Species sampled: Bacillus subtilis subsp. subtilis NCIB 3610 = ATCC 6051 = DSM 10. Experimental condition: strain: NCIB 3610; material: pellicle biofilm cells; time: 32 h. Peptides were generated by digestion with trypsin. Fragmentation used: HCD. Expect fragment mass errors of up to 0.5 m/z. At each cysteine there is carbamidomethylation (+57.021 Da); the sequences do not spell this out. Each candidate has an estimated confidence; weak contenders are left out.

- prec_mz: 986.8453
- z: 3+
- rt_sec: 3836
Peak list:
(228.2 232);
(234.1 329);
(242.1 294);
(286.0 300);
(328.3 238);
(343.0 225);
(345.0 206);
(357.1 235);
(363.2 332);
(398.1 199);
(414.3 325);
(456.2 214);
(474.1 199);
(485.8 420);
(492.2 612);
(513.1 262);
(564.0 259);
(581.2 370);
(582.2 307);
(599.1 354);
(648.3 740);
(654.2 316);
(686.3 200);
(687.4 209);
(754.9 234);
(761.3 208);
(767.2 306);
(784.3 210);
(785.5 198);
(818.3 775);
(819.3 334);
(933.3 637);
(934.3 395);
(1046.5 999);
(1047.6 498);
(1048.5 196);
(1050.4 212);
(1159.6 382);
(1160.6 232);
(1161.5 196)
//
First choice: GQTQALSVCTLGALGDVQILDGLGVEESK
Reliability: 90%
Modified residues: only the fixed ones
Elemental formula: C125H212N34O46S
Mass error: +4.2 ppm
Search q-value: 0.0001
Protein match: Polyribonucleotide nucleotidyltransferase (pnp, P50849)
Observed mass: 2957.514 Da
Fragment matches: 234.1 = y2, 345.0 = y3-H2O, 363.2 = y3, 398.1 = b4-NH3, 474.1 = y4-H2O, 492.2 = y4, 648.3 = y6, 686.3 = b7, 761.3 = y7, 818.3 = y8, 819.3 = y8 M+1, 933.3 = y9, 934.3 = y9 M+1, 1046.5 = y10, 1047.6 = y10 M+1, 1159.6 = y11 or b11